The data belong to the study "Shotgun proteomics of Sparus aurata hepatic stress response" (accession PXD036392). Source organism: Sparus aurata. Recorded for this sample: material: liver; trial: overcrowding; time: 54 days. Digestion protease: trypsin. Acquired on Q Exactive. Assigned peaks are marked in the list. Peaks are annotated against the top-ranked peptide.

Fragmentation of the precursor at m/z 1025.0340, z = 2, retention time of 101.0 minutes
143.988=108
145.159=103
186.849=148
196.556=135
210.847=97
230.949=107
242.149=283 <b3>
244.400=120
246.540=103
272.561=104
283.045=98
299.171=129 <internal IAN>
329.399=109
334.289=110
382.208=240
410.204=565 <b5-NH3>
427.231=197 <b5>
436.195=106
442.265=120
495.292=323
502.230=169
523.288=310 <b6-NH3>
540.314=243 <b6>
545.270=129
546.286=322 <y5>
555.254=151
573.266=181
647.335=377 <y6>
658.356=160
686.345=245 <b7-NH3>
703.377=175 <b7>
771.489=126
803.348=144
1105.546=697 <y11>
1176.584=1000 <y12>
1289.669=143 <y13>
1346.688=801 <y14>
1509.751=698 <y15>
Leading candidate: AGIANLYGIAGSTNVTGDQVK (90%)
Mods: none | Calculated monoisotopic mass: 2048.0538 Da | Bond coverage: 9 of 20 | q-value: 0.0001 | Protein: Fructose-1,6-bisphosphatase 1 (fbp1b, A0A671VE97) | Species: Sparus aurata | Neutral mass: 2048.053 Da | Order not shown by the fragments: A1-I3, A4-N5, G11-V15, G17-K21